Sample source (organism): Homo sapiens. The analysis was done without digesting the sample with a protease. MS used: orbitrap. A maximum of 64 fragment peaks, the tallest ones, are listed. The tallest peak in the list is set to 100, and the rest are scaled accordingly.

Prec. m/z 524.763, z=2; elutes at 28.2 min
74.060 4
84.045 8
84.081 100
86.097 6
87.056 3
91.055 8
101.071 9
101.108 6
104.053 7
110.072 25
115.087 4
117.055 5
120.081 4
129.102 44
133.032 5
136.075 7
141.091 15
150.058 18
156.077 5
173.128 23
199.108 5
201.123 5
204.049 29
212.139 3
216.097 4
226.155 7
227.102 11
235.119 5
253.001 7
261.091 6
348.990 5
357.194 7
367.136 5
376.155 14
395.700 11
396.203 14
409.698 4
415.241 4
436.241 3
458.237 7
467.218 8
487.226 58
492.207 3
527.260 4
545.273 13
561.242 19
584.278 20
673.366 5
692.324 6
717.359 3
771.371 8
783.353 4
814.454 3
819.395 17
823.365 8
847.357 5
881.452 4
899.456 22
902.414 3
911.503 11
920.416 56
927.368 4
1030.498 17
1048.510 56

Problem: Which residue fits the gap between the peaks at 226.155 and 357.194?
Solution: Subtraction gives 131.039, which matches the residue mass of methionine (M) (131.040).

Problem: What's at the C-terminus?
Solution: M, methionine.

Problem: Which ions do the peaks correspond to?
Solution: y1 150.058; y3 376.155; y6 692.324; y7 823.365; y8 920.416; b2 226.155; b3 357.194; b6 673.366; b8 899.456; y2-H2O 261.091; y8-H2O 902.414; b8-H2O 881.452; a1 101.108; precursor 1048.510; internal-PMKTS 545.273; immonium T 74.060; immonium E-H2O 84.045; immonium K-NH3 84.081; immonium M 104.053

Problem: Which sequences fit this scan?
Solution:
* KPMKTSPEM, 99%

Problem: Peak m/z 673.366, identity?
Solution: m/z 673.366 = b6; the first 6 residues (KPMKTS), charge 1+.

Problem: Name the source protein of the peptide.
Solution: Proliferation marker protein Ki-67 (MKI67, P46013), residues 3123 to 3131.